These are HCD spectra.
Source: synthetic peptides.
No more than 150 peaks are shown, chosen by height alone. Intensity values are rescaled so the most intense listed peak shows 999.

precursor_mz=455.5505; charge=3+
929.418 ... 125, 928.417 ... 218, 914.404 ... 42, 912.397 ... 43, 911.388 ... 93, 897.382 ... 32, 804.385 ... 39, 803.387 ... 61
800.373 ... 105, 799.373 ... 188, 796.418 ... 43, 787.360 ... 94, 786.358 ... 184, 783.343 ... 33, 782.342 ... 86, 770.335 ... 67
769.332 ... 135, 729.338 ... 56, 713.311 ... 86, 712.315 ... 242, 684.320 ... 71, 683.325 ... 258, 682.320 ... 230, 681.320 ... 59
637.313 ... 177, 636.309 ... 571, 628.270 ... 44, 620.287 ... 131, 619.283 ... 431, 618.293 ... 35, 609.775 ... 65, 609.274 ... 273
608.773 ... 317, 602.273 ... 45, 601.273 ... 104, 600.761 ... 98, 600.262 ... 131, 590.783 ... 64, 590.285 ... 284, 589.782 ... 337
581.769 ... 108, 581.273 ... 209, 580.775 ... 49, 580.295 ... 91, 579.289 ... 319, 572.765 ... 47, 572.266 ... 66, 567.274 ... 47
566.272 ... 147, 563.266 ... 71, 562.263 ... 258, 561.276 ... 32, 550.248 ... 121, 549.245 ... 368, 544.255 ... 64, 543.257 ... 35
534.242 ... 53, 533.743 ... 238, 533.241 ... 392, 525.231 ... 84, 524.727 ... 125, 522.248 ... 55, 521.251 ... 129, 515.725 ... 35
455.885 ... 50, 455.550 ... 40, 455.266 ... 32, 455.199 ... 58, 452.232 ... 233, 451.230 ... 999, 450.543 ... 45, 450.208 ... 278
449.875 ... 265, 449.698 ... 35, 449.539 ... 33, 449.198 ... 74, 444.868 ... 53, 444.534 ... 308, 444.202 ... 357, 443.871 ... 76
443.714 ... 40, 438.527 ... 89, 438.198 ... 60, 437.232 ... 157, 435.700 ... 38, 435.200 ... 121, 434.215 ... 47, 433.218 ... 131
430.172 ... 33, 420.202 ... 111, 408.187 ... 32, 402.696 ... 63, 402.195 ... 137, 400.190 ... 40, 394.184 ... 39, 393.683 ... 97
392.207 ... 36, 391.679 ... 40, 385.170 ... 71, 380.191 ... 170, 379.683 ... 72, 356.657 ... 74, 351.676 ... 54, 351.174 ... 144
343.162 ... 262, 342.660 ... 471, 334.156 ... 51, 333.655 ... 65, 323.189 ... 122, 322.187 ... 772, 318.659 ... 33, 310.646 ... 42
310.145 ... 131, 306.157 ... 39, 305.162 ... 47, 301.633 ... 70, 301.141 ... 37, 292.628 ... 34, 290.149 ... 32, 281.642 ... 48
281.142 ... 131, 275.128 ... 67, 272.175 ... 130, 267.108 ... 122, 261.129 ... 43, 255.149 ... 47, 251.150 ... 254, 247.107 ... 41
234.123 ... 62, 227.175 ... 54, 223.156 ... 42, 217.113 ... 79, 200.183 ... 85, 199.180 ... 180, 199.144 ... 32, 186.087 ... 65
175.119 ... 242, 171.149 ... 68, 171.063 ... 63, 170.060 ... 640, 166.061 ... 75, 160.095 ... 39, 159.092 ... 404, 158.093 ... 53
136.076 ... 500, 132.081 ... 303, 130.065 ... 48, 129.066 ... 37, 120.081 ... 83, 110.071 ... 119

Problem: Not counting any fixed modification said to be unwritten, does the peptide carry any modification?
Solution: No modifications to list.

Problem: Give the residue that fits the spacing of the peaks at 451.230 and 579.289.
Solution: Gap: 128.059 | Match: glutamine (Q) | Residue mass: 128.059

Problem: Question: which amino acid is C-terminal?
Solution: Arginine, symbol R.

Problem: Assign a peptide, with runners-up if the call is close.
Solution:
1. WIHEYGQEFR (0.99)

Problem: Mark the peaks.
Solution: imm H at 110.071; imm F at 120.081; imm Y at 136.076; y1-NH3 at 158.093; imm W at 159.092; imm W isotope at 160.095; y1 at 175.119; int(GQ) at 186.087; y3-H2O++ at 217.113; int(IH-CO) at 223.156; int(IH) at 251.150; int(HE) at 267.108; a2 at 272.175; y4-H2O++ at 281.142; y4-H2O++ isotope at 281.642; y4++ at 290.149; y2-NH3 at 305.162; y5-NH3++ at 310.145; y5-NH3++ isotope at 310.646; y5++ at 318.659; y2 at 322.187; y2 isotope at 323.189; int(IHE) at 380.191; y6-NH3++ at 391.679; b6++ at 393.683; b6++ isotope at 394.184; y6++ at 400.190; int(HEY) at 430.172; y3-H2O at 433.218; b3 at 437.232; b7-NH3++ at 449.198; b7-NH3++ isotope at 449.698; p-NH3+++ at 449.875; p-NH3+++ isotope at 450.208; p-NH3+++ 2nd isotope at 450.543; y3 at 451.230; y3 isotope at 452.232; p+++ at 455.550; p+++ isotope at 455.885; y8-NH3++ at 524.727; y8-NH3++ isotope at 525.231; y8++ at 533.241; y8++ isotope at 533.743; y8++ 2nd isotope at 534.242; int(IHEY) at 543.257; y4-H2O at 561.276; y4-NH3 at 562.263; y4-NH3 isotope at 563.266; b4 at 566.272; b4 isotope at 567.274; y4 at 579.289; y4 isotope at 580.295; y9-H2O++ at 580.775; y9-NH3++ at 581.273; y9-NH3++ isotope at 581.769; y9++ at 589.782; y9++ isotope at 590.285; y9++ 2nd isotope at 590.783; y5-H2O at 618.293; y5-NH3 at 619.283; y5-NH3 isotope at 620.287; y5 at 636.309; y5 isotope at 637.313; b5 at 729.338; y6-NH3 at 782.342; y6-NH3 isotope at 783.343; b6 at 786.358; b6 isotope at 787.360; y6 at 799.373; y6 isotope at 800.373; b7-NH3 at 897.382; y7-NH3 at 911.388; y7-NH3 isotope at 912.397; y7 at 928.417; y7 isotope at 929.418

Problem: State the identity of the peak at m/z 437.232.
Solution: It is b3 at m/z 437.232: the first 3 residues (WIH), charge 1+.